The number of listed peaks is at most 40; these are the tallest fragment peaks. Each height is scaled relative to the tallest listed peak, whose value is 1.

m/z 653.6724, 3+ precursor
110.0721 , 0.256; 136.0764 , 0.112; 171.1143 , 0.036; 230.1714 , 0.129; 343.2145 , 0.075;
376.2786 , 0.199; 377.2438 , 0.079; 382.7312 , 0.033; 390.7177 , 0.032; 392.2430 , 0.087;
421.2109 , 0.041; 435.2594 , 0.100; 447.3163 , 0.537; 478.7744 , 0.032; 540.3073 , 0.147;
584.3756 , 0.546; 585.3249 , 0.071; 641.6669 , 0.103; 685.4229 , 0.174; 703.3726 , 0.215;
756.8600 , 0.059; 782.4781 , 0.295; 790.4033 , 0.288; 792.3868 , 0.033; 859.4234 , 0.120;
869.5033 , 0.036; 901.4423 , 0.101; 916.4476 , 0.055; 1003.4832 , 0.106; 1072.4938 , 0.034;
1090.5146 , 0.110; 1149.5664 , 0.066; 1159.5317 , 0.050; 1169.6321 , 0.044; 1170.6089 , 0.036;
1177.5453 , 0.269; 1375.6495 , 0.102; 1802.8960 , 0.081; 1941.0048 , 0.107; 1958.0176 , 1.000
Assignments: 110.0721 (immonium H), 136.0764 (immonium Y), 230.1714 (cleaved tag), 343.2145 (y4++), 376.2786 (y1), 377.2438 (b1), 435.2594 (y6++), 447.3163 (y2), 478.7744 (y7++), 540.3073 (b2), 584.3756 (y3), 685.4229 (y4), 703.3726 (b3), 756.8600 (b12++), 782.4781 (y5), 790.4033 (b4), 792.3868 (b13++), 859.4234 (b5), 869.5033 (y6), 916.4476 (b6), 1003.4832 (b7), 1072.4938 (b8-H2O), 1090.5146 (b8), 1159.5317 (b9-H2O), 1169.6321 (y10), 1177.5453 (b9), 1375.6495 (b11)
First choice: (tmt)-FYYSS(-h2o)GSSSPTHAK(tmt)
Match confidence: 65%
Also possible: (tmt)-FYYSSGS(-h2o)SSPTHAK(tmt), probability 20%
Same sequence; the site is what is uncertain.
Measured neutral mass: 1957.995 Da

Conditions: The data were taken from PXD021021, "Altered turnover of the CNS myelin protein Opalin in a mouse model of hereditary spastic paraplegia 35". The sample is from Mus musculus. Experimental condition: material: brain myelin; mixed conditions: wild type and FA2H knockout at 6, 13 and 17 months. Proteolytic enzyme: trypsin. Which instrument? LTQ Orbitrap Velos. These are deconvoluted peaks, so an ion of higher charge, the precursor included, can appear at its 1+ m/z.